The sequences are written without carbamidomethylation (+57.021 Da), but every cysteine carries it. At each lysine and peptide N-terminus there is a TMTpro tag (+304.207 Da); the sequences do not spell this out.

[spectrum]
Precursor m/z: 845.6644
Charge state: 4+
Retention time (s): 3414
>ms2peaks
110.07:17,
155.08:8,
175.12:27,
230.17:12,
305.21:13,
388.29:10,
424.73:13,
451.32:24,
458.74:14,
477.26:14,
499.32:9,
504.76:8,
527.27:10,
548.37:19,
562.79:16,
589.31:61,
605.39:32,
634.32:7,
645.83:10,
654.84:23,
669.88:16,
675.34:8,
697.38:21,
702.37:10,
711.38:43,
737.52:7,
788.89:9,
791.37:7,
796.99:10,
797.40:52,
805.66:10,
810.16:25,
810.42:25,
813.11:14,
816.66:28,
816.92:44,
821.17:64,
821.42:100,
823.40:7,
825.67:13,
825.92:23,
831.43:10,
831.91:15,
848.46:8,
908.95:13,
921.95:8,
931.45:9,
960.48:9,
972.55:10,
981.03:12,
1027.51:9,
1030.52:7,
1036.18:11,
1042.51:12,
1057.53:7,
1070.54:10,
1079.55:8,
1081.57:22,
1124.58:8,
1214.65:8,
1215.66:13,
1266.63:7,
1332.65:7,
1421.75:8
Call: EGPGRDHAPSIPTS(ph)PFGDSLESSTELRR
Posterior probability: 90%
Modifications: phosphorylation on S14
Calculated monoisotopic mass: 3378.6166 Da
Error: +3.5 ppm
Protein: Microtubule cross-linking factor 1 (MTCL1, Q9Y4B5)
Position in protein: 609-636
Protein's organism: Homo sapiens
Peak assignments: [(110.07, "H immonium"), (155.08, "int GP"), (175.12, "y(1)+"), (305.21, "intact tag"), (424.73, "y(7)++"), (458.74, "b(6)++"), (527.27, "b(7)++"), (562.79, "b(8)++"), (589.31, "y(10)++"), (645.83, "b(10)-H2O++"), (654.84, "b(10)++"), (675.34, "y(12)++"), (702.37, "b(11)-H2O++"), (711.38, "b(11)++"), (788.89, "y(14)-NH3++"), (797.40, "y(14)++"), (821.17, "precursor-H3PO4++++"), (821.42, "precursor-H3PO4++++ isotope"), (831.43, "y(7)-NH3+"), (831.91, "y(15)-H3PO4++"), (848.46, "y(7)+"), (960.48, "y(8)-NH3+"), (1079.55, "y(20)-H3PO4++"), (1124.58, "b(8)+"), (1332.65, "y(12)-NH3+"), (1421.75, "b(11)+")]

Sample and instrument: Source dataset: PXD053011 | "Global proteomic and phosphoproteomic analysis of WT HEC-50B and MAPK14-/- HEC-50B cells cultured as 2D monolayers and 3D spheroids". The sample was sourced from Homo sapiens. The digesting enzyme was trypsin. Fragmentation was carried out by HCD, with Orbitrap Exploris 480 as the instrument.